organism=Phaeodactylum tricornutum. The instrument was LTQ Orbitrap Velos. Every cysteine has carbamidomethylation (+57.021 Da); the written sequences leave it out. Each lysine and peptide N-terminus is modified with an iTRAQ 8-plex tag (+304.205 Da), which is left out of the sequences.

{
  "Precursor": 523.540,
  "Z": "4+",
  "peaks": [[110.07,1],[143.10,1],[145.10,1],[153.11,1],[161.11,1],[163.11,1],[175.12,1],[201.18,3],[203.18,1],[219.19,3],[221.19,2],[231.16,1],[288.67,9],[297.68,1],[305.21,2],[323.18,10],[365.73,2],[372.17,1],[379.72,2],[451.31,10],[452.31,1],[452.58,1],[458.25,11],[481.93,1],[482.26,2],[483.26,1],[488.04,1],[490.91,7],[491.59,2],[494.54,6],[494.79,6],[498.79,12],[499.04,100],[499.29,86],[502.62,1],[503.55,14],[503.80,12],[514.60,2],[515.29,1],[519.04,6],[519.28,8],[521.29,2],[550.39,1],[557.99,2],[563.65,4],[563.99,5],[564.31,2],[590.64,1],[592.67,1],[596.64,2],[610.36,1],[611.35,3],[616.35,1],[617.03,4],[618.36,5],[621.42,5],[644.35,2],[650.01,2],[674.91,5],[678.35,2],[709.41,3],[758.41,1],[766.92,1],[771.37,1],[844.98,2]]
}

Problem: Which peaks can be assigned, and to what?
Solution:
451.31: y1
550.39: y2
621.42: y3
618.36: y8^2+
674.91: y9^2+
758.41: y10^2+
231.16: b1^2+
288.67: b2^2+
372.17: b3^2+
678.35: b8^2+
490.91: b9^3+
771.37: b10^2+
514.60: b10^3+
494.79: y6-NH3^2+
709.41: y10-H3PO4^2+
766.92: y11-H3PO4^2+
323.18: b3-H3PO4^2+
379.72: b4-H3PO4^2+
499.04: prec-H3PO4^4+
519.04: prec-H2O^4+
519.28: prec-NH3^4+
305.21: intact tag
452.31: y1 isotope
499.29: prec-H3PO4^4+ isotope

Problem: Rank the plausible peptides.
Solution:
1. RDS(ph)ITERLDAVK - near certain